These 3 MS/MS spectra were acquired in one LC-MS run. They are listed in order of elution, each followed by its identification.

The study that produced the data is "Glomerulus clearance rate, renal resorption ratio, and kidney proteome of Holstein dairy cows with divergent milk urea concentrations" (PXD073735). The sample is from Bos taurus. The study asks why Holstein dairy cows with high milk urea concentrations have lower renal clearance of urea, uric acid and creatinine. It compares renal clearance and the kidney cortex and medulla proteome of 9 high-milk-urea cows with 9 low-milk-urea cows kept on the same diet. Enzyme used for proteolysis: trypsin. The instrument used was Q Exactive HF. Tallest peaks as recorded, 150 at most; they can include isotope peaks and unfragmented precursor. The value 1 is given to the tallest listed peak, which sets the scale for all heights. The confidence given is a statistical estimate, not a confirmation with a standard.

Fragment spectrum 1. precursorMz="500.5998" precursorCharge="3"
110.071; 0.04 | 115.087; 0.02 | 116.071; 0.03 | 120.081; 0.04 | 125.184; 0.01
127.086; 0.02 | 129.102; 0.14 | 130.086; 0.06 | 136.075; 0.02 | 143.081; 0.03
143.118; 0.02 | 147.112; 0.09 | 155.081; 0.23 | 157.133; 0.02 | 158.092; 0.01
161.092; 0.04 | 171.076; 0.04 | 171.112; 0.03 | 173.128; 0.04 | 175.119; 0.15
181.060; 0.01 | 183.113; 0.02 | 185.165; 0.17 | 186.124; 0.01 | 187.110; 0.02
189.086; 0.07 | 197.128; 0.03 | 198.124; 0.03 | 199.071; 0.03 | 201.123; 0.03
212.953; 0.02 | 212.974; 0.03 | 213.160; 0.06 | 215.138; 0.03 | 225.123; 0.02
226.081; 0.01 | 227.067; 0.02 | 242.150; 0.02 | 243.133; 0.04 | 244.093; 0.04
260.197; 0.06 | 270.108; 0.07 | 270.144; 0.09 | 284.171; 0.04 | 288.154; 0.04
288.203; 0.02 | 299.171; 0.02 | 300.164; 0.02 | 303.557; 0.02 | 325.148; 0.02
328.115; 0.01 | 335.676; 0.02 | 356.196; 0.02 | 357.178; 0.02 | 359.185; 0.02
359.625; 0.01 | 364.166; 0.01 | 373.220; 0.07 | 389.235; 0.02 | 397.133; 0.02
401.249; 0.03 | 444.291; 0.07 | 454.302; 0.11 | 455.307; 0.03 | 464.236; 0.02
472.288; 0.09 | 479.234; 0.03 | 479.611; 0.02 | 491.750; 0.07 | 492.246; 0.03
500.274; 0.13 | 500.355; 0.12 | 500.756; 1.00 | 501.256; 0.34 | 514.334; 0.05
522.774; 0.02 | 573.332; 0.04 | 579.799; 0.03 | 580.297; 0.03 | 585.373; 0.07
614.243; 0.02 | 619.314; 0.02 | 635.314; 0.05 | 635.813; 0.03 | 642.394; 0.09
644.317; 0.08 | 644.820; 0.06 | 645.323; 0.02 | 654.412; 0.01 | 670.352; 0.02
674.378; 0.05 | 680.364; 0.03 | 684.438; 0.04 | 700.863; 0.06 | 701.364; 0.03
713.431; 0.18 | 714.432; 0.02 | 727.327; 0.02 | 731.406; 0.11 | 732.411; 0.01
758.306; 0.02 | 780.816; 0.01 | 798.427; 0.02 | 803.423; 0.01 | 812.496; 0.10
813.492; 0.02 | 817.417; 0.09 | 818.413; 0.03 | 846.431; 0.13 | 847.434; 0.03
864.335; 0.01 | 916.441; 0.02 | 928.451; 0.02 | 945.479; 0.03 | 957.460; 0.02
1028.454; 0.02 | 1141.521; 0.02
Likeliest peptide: VLENVQHYQELK
Estimated confidence: confident, 99%
Mods: none
Formula: C67H106N18O21
Theoretical neutral mass: 1498.7780 Da
Precursor error: -0.3 ppm
Backbone bonds with an ion: 10 of 11
Measured neutral mass: 1498.778 Da
Assignments: a2 = 185.165, y1-H2O = 129.102, y1 = 147.112, y6 = 817.417, y10²⁺ = 644.317, b2 = 213.160, y2 = 260.197, y1-NH3 = 130.086, y10²⁺ M+1 = 644.820, y11²⁺ = 700.863, y10-H2O²⁺ = 635.314, imm. H = 110.071, internal-NVQH = 479.234, y11²⁺ M+1 = 701.364, y5 = 680.364, y10-H2O²⁺ M+1 = 635.813, y9²⁺ M+1 = 580.297, y9²⁺ = 579.799, y7 = 945.479, y6 M+1 = 818.413, imm. Y = 136.075, y7-NH3 = 928.451, y3 = 389.235, y7-H2O²⁺ = 464.236, y10²⁺ M+2 = 645.323, y8²⁺ = 522.774, internal-LEN = 357.178
Likely co-fragmented peptide: KDNIQAM[+15.9949]VIVPTR, 3+, precursor 500.94. Ions: y1 = 175.119, y3 = 373.220, y4 = 472.288, y5 = 585.373, b6 = 670.352, y6 = 684.438

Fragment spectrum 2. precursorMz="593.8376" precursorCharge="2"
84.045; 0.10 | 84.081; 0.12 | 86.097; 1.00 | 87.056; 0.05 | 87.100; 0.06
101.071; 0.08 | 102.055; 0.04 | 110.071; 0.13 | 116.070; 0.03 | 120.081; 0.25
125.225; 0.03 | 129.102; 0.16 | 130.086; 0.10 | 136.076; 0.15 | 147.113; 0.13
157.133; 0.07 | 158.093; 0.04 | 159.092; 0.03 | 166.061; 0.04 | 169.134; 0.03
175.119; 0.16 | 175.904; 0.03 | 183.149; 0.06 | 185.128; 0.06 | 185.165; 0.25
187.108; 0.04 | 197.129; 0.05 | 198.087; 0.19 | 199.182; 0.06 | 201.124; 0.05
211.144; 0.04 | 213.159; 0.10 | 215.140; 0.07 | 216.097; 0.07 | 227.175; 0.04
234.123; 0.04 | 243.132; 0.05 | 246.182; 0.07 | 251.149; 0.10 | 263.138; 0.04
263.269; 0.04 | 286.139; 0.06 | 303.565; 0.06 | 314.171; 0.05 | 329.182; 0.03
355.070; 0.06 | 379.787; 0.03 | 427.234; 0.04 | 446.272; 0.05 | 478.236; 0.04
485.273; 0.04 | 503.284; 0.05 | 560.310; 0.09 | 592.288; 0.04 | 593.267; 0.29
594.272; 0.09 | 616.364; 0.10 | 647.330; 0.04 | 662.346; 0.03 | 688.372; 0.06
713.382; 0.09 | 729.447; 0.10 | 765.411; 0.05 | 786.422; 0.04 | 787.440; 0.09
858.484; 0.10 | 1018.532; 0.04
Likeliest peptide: GSALELLQEVK
Estimated confidence: confident, 99%
Mods: none
Formula: C52H91N13O18
Theoretical neutral mass: 1185.6605 Da
Precursor error: +0.1 ppm
Backbone bonds with an ion: 7 of 10
Measured neutral mass: 1185.661 Da
Assignments: imm. L/I = 86.097, b3-H2O = 198.087, y1-H2O = 129.102, y1 = 147.113, imm. K-NH3 = 84.081, imm. E-H2O = 84.045, y5 = 616.364, y7 = 858.484, y6 = 729.447, y1-NH3 = 130.086, imm. Q = 101.071, b3 = 216.097, y2 = 246.182, imm. L/I M+1 = 87.100, y4 = 503.284, internal-ALE = 314.171, imm. E = 102.055, y4-H2O = 485.273, b4 = 329.182
Likely co-fragmented peptide: IVGDLAQFM[+15.9949]VQNGLTR, 3+, precursor 593.31. Ions: y1 = 175.119, b2 = 213.159, y4 = 446.272, y5 = 560.310, y6 = 688.372, y7 = 787.440

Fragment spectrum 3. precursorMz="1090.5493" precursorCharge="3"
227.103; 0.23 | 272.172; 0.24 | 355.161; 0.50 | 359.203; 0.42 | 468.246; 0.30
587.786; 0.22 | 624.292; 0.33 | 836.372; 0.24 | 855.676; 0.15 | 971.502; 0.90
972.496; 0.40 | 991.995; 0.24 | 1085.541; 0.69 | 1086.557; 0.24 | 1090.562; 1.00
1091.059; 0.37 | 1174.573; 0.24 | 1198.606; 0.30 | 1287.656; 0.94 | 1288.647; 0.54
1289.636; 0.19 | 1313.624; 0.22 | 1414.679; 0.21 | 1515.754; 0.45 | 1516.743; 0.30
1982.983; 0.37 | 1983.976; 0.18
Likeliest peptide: MQHLNPDPQLIPEQITTDINPEC[+71.0371]LVSPR
Estimated confidence: probable, 90%
Mods: propionamide on C23
Formula: C141H229N39O46S2
Theoretical neutral mass: 3268.6220 Da
Precursor error: +1.2 ppm
Backbone bonds with an ion: 9 of 27
Measured neutral mass: 3268.626 Da
Assignments: b11 = 1287.656, y8 = 971.502, y9 = 1085.541, internal-PEQ = 355.161, y13 = 1515.754, y3 = 359.203, y17 = 1982.983, b5 = 624.292, internal-IPEQ = 468.246, b7 = 836.372, b10 = 1174.573, y17²⁺ = 991.995, y2 = 272.172, internal-PE = 227.103, b10²⁺ = 587.786, y17 M+1 = 1983.976